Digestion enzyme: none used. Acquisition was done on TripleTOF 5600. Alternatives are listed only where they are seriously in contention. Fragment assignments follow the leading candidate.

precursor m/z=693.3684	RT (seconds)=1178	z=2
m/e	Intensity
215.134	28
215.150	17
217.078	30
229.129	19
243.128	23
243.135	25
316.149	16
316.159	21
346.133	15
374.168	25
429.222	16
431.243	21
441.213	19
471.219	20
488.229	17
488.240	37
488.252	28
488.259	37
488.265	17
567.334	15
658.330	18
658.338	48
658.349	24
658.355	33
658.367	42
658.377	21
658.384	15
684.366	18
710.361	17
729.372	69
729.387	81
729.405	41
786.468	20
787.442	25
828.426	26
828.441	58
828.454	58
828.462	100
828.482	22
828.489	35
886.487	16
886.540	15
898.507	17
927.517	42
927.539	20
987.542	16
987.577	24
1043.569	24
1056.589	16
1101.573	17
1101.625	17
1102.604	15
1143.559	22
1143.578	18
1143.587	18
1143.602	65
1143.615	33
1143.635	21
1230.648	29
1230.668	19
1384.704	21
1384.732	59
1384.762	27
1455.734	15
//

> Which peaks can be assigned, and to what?
488.25 -> y4 | 658.35 -> y6 +GI | 729.39 -> y7 +A | 828.45 -> y8 +V | 927.52 -> y9 +V | 1056.59 -> y10 +E | 1143.60 -> y11 +S | 243.14 -> b2 +IE | 217.08 -> y2-H2O | 374.17 -> y3-NH3 | 471.22 -> y4-NH3 | 710.36 -> b7-H2O | 684.37 -> prec-H2O++ | 316.15 -> int(SEV)

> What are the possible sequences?
IESEVVAGIPRTD
Probability: 99%
Also possible: none in contention

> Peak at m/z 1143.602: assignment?
The ion at m/z 1143.602 is y11, corresponding to the last 11 residues (SEVVAGIPRTD), charge 1+.

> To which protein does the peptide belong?
Cathepsin B (CTSB, P07858), residues 321 to 333.

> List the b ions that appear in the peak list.
b2.